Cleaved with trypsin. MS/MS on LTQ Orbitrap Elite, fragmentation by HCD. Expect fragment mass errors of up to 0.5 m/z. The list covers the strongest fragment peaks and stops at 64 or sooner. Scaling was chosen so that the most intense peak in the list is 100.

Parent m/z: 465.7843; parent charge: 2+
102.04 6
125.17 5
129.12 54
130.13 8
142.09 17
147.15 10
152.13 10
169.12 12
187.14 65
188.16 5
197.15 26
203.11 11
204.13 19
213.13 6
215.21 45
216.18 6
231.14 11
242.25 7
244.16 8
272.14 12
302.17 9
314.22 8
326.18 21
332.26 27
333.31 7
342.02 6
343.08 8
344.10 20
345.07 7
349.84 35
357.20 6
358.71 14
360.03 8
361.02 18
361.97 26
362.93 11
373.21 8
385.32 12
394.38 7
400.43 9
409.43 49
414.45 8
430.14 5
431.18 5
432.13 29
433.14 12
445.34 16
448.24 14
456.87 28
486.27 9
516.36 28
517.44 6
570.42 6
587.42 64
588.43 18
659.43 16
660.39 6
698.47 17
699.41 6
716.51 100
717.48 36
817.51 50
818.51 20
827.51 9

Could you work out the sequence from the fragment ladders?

At charge 2+, a precursor m/z of 465.7843 gives a neutral mass of 929.554 Da.

y ladder as read from the C-terminus, with water plus a proton (19.018) as the base:
y1 147.15: +128.13 = K/Q
y2 204.13: +56.98 = G
y3 332.26: +128.13 = K/Q
y4 445.34: +113.08 = L/I
y5 516.36: +71.02 = A
y6 587.42: +71.06 = A
y7 716.51: +129.09 = E
y8 817.51: +101.00 = T
From the last y ion up to MH+: 113.05 = L/I

Reading from the N-terminal end, the b series starts at a proton (1.007):
b2 215.21: +214.20 = a gap that may be D + V, or L/I + T (this step gives no order)
b3 344.10: +128.89 = E
b5 486.27: +142.17 = tentatively A + A

Spectrum assigned to LTEAAIKGK (calc. 929.555 Da). The steps do not tell L from I or K from Q, so the letters chosen there are not shown by the ladders.

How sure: 0.99
Assignments:
- 147.15: y1
- 204.13: y2
- 332.26: y3
- 445.34: y4
- 516.36: y5
- 587.42: y6
- 716.51: y7
- 358.71: y7^2
- 817.51: y8
- 409.43: y8^2
- 215.21: b2
- 344.10: b3
- 486.27: b5
- 129.12: y1-18
- 314.22: y3-18
- 570.42: y6-17
- 698.47: y7-18
- 349.84: y7-18^2
- 197.15: b2-18
- 326.18: b3-18
- 187.14: a2
- 456.87: p-18^2
- 517.44: y5+i
- 588.43: y6+i
- 717.48: y7+i
- 818.51: y8+i